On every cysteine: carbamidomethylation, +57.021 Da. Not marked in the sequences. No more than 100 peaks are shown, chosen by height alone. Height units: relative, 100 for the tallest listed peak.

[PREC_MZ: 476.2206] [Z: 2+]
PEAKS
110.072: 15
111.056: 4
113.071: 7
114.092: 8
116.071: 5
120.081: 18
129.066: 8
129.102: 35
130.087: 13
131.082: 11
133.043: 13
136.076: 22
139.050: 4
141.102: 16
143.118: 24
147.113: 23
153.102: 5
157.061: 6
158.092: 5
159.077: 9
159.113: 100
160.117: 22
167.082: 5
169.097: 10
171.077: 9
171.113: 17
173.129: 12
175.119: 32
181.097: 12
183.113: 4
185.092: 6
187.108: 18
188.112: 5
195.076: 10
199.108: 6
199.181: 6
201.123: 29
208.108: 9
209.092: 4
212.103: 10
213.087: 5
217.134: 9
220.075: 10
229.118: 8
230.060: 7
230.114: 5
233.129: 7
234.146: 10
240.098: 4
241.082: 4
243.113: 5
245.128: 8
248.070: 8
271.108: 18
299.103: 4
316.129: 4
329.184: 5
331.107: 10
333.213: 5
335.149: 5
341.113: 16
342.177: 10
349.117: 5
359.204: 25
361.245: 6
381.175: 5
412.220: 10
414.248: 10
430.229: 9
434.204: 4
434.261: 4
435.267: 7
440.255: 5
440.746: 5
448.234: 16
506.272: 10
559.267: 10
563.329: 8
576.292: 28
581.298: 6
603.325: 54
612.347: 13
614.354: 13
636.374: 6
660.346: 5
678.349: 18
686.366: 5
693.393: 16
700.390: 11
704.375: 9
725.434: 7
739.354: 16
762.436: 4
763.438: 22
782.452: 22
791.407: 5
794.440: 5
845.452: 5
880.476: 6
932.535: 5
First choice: CSTPFPSR (confidence 0.99)
PTMs: only the fixed ones; Formula: C40H62N12O13S; Error: -1.4 ppm; Matched intensity: 19%; Bonds covered: 6 of 7; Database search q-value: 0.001; Protein match: Zinc finger protein 260 (LOC118275897, A0A9R0EQ52); Taxon: Spodoptera frugiperda; Residues whose order the peaks leave open: P6-S7
Fragment ions: {"120.081": "F immonium", "133.043": "a(1)", "158.092": "y(1)-NH3", "175.119": "y(1)", "220.075": "a(2)", "230.060": "b(2)-H2O", "248.070": "b(2)", "331.107": "b(3)-H2O", "342.177": "y(3)-NH3", "349.117": "b(3)", "359.204": "y(3)", "506.272": "y(4)", "603.325": "y(5)", "686.366": "y(6)-H2O", "704.375": "y(6)", "791.407": "y(7)"}

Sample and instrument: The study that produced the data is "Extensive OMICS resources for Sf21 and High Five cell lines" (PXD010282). The study's record names Spodoptera frugiperda and Trichoplusia ni. The sample: strain: Sf21; material: cells; extract: tryptic peptides, high pH reversed-phase prefractionated; method: MaxQuant Andromeda peak list, HCD FTMS. The digest was prepared with trypsin. Fragments with a clear isotope pattern were recalculated as singly charged ions.